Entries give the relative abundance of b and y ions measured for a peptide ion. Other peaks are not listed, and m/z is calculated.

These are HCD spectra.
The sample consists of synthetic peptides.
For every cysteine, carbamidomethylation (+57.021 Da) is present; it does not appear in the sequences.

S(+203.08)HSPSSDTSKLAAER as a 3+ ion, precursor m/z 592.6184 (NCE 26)
175.119  4 = y1+ | 280.164  1 = y5++ |
375.199  3 = y3+ | 438.251  10 = y8++ |
446.236  7 = y4+ | 559.320  8 = y5+ |
582.796  1 = y11++ | 631.323  39 = y12++ |
674.839  100 = y13++ | 743.368  4 = y14++ |
774.447  1 = y7+ | 875.495  4 = y8+ |
990.521  1 = y9+ | 1261.638  29 = y12+ |
1348.670  12 = y13+

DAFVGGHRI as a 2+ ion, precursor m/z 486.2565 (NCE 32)
187.071  15 = b2+ | 270.156  4 = y5++ |
288.203  2 = y2+ | 319.690  8 = y6++ |
334.140  24 = b3+ | 393.224  6 = y7++ |
425.262  3 = y3+ | 428.743  1 = y8++ |
482.283  9 = y4+ | 539.305  100 = y5+ |
638.373  46 = y6+ | 785.442  11 = y7+

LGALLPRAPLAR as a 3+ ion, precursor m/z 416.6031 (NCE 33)
171.113  7 = b2+ | 175.119  8 = y1+ |
242.150  10 = b3+ | 390.746  9 = y7++ |
447.288  8 = y8++ | 456.293  2 = y4+ |
503.830  11 = y9++ | 527.330  2 = y5+ |
539.348  22 = y10++ | 567.859  100 = y11++

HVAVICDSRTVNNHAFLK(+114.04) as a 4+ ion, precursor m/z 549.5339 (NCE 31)
237.135  45 = b2+ | 261.156  14 = y1+ |
308.172  5 = b3+ | 374.240  4 = y2+ |
407.240  12 = b4+ | 519.761  1 = b9++ |
520.324  4 = b5+ | 535.263  100 = b14+++ |
558.943  54 = b15+++ | 559.271  44 = y13+++ |
579.307  2 = y9++ | 592.345  4 = y4+ |
607.965  48 = b16+++ | 645.660  29 = b17+++ |
676.841  6 = b12++ | 733.862  26 = b13++ |
795.382  17 = b7+ | 802.392  2 = b14++ |
837.910  10 = b15++ | 838.402  17 = y13++ |
894.944  3 = y14++ | 911.444  2 = b16++

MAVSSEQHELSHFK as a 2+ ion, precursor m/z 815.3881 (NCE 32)
147.113  11 = y1+ | 203.085  100 = b2+ |
294.181  42 = y2+ | 302.153  27 = b3+ |
389.185  8 = b4+ | 431.240  20 = y3+ |
449.233  5 = y7++ | 476.217  2 = b5+ |
513.262  3 = y8++ | 518.272  25 = y4+ |
577.783  4 = y9++ | 605.260  3 = b6+ |
621.299  17 = y10++ | 631.356  22 = y5+ |
664.815  42 = y11++ | 668.801  11 = b12++ |
714.349  35 = y12++ | 733.319  5 = b7+ |
749.868  21 = y13++ | 760.399  22 = y6+ |
870.377  9 = b8+ | 897.458  36 = y7+ |
999.420  16 = b9+ | 1025.516  14 = y8+ |
1112.504  12 = b10+ | 1154.559  17 = y9+ |
1199.536  13 = b11+ | 1241.591  22 = y10+ |
1328.623  51 = y11+ | 1336.595  4 = b12+ |
1427.691  12 = y12+ | 1498.729  3 = y13+

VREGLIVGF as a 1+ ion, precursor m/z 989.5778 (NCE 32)
223.108  31 = y2+ | 256.177  100 = b2+ |
385.219  62 = b3+ | 442.241  38 = b4+ |
555.325  65 = b5+ | 668.409  58 = b6+ |
767.477  73 = b7+ | 824.499  54 = b8+ |
890.509  38 = y8+

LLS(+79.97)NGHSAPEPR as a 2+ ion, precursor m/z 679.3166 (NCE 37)
175.119  14 = y1+ | 227.175  3 = b2+ |
272.172  100 = y2+ | 397.201  6 = y7++ |
401.214  1 = y3+ | 425.712  1 = y8++ |
482.733  4 = y9++ | 498.267  27 = y4+ |
569.304  24 = y5+ | 656.336  49 = y6+ |
793.395  14 = y7+ | 850.417  11 = y8+ |
964.460  13 = y9+

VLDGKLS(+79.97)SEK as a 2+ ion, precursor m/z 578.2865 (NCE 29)
147.113  28 = y1+ | 213.160  53 = b2+ |
328.187  17 = b3+ | 363.187  9 = y3+ |
385.208  8 = b4+ | 414.697  10 = y7++ |
472.210  25 = y8++ | 513.303  6 = b5+ |
828.386  32 = y7+ | 943.413  100 = y8+ |
1056.497  11 = y9+

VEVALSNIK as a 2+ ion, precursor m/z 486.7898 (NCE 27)
147.113  2 = y1+ | 229.118  85 = b2+ |
260.197  1 = y2+ | 323.200  1 = y6++ |
328.187  11 = b3+ | 372.734  5 = y7++ |
374.240  3 = y3+ | 399.224  4 = b4+ |
461.272  17 = y4+ | 574.356  24 = y5+ |
645.393  56 = y6+ | 744.461  100 = y7+ |
873.504  17 = y8+

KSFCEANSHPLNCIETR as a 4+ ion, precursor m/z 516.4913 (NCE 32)
175.119  11 = y1+ | 216.134  2 = b2+ |
276.167  32 = y2+ | 326.642  3 = b5++ |
339.666  3 = y5++ | 363.203  2 = b3+ |
405.209  100 = y3+ | 515.891  2 = b13+++ |
518.293  18 = y4+ | 523.233  7 = b4+ |
531.227  9 = b9++ | 579.753  2 = b10++ |
636.296  13 = b11++ | 652.276  10 = b5+ |
670.822  6 = y11++ | 678.324  5 = y5+ |
693.317  39 = b12++ | 706.341  6 = y12++ |
723.313  3 = b6+ | 773.332  17 = b13++ |
924.388  2 = b8+ | 1002.504  7 = y8+ |
1061.447  12 = b9+

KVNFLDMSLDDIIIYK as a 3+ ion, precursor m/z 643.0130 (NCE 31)
147.113  14 = y1+ | 228.171  2 = b2+ |
310.176  44 = y2+ | 423.260  32 = y3+ |
468.236  4 = b8++ | 489.282  14 = b4+ |
496.787  3 = y8++ | 536.344  29 = y4+ |
602.366  17 = b5+ | 639.805  3 = b11++ |
649.428  18 = y5+ | 717.393  67 = b6+ |
764.455  34 = y6+ | 848.433  26 = b7+ |
850.434  3 = y14++ | 879.482  100 = y7+ |
935.466  33 = b8+ | 992.566  24 = y8+ |
1048.550  2 = b9+ | 1079.598  20 = y9+ |
1163.577  1 = b10+ | 1210.639  2 = y10+ |
1278.604  9 = b11+ | 1325.666  2 = y11+ |
1391.688  3 = b12+ | 1504.772  1 = b13+

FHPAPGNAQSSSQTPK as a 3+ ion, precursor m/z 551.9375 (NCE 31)
147.113  16 = y1+ | 244.166  40 = y2+ |
275.642  2 = b5++ | 285.135  72 = b2+ |
304.153  3 = b6++ | 345.213  10 = y3+ |
361.174  24 = b7++ | 367.688  3 = y7++ |
382.187  2 = b3+ | 396.693  31 = b8++ |
431.717  3 = y8++ | 453.224  32 = b4+ |
460.722  3 = b9++ | 473.272  5 = y4+ |
504.238  3 = b10++ | 560.304  23 = y5+ |
601.294  15 = y12++ | 607.299  17 = b6+ |
636.813  2 = y13++ | 647.336  40 = y6+ |
721.342  57 = b7+ | 734.368  100 = y7+ |
792.379  26 = b8+ | 862.427  19 = y8+ |
920.437  4 = b9+ | 933.464  2 = y9+

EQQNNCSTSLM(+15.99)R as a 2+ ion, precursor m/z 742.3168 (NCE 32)
175.119  47 = y1+ | 258.108  43 = b2+ |
322.154  61 = y2+ | 386.167  14 = b3+ |
435.238  25 = y3+ | 522.270  72 = y4+ |
613.766  12 = y10++ | 623.318  63 = y5+ |
710.350  100 = y6+ | 870.381  59 = y7+ |
984.424  58 = y8+ | 1098.467  75 = y9+ |
1226.525  22 = y10+

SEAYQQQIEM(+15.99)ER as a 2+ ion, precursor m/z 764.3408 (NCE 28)
175.119  12 = y1+ | 217.082  64 = b2+ |
288.119  99 = b3+ | 304.162  12 = y2+ |
451.182  40 = b4+ | 475.224  2 = y7++ |
539.253  13 = y8++ | 579.241  12 = b5+ |
580.240  69 = y4+ | 620.785  19 = y9++ |
656.304  13 = y10++ | 693.324  52 = y5+ |
707.299  9 = b6+ | 821.382  63 = y6+ |
835.358  8 = b7+ | 948.442  6 = b8+ |
949.441  100 = y7+ | 1077.485  68 = b9+ |
1224.520  2 = b10+ | 1240.563  23 = y9+ |
1311.600  14 = y10+